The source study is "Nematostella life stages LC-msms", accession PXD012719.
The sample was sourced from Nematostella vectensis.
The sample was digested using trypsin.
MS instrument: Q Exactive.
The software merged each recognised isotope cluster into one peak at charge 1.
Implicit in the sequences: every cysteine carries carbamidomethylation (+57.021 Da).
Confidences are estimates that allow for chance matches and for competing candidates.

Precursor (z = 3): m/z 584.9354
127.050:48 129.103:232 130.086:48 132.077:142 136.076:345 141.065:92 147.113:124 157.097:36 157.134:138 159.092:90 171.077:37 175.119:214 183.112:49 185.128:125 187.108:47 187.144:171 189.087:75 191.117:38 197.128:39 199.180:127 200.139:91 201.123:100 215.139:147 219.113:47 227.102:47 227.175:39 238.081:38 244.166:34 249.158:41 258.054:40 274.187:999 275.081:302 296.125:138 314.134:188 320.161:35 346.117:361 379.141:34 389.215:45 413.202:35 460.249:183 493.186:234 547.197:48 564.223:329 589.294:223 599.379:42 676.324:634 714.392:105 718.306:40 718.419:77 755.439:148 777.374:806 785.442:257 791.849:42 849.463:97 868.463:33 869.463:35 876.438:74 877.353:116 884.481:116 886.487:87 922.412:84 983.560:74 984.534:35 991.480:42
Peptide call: NCAFAPTDVTSEADVR
Confidence: firm
Modified residues: only the fixed ones | Molecular formula: C72H113N21O28S | Precursor mass error: +3.4 ppm | Intensity explained: 60% | Cleavages seen: 13 of 15 | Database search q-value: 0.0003 | Precursor neutral mass: 1751.784 Da | Residues whose order the peaks leave open: N1-C2, P6-T7
Fragment matches: 171.077 = internal TS-H2O, 175.119 = y1, 183.112 = internal VT-H2O, 189.087 = internal TS, 191.117 = internal AF-CO, 201.123 = internal VT, 219.113 = internal AF, 258.054 = b2-NH3, 274.187 = y2, 275.081 = b2, 296.125 = internal PTD-H2O, 314.134 = internal PTD, 346.117 = b3, 379.141 = internal CAF, 389.215 = y3, 413.202 = internal PTDV, 460.249 = y4, 493.186 = b4, 547.197 = b5-NH3, 564.223 = b5, 589.294 = y5, 676.324 = y6, 777.374 = y7, 876.438 = y8, 877.353 = b8, 991.480 = y9